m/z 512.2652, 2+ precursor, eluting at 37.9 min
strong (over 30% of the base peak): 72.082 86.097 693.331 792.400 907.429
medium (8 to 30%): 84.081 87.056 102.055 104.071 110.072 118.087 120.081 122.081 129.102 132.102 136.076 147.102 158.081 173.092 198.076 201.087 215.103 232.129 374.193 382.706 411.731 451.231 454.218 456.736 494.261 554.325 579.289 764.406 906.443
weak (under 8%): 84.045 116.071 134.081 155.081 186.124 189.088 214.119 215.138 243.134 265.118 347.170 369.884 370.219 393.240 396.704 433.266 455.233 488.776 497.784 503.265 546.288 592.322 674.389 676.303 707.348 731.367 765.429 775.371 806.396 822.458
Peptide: AELHQNVNV
Reliability: very strong
Formula: C43H70N14O15
Calculated monoisotopic mass: 1022.5145 Da
Error: +1.3 ppm
Cleavages seen: 6 of 8
From protein: Vacuolar protein sorting-associated protein 35 (VPS35, Q96QK1)
Species: Homo sapiens
Observed mass: 1022.516 Da
Interpreted peaks:
- y1, 118.087
- y2, 232.129
- b2, 201.087
- b4, 451.231
- b5, 579.289
- b6, 693.331
- b6++, 347.170
- b7, 792.400
- b7++, 396.704
- b8, 906.443
- y2-H2O, 214.119
- y2-NH3, 215.103
- b6-NH3, 676.303
- b7-NH3, 775.371
- a2, 173.092
- a7, 764.406
- precursor-H2O++, 503.265
- internal EL-CO, 215.138
- internal EL, 243.134
- imm. V, 72.082
- imm. E-H2O, 84.045
- imm. L/I, 86.097
- imm. N, 87.056
- imm. E, 102.055
- imm. H, 110.072

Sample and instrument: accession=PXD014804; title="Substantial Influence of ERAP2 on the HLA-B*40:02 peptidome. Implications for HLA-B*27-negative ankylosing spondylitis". The specimen is from Homo sapiens. Recorded for this sample: strain: HMy2.C1R transfected with HLA-B*40:02; material: B lymphoblastoid cells; extract: HLA class I-bound peptides (W6/32 immunoaffinity, acid elution). These are peptides measured without any protease digest. Run on Q Exactive, fragmented with HCD.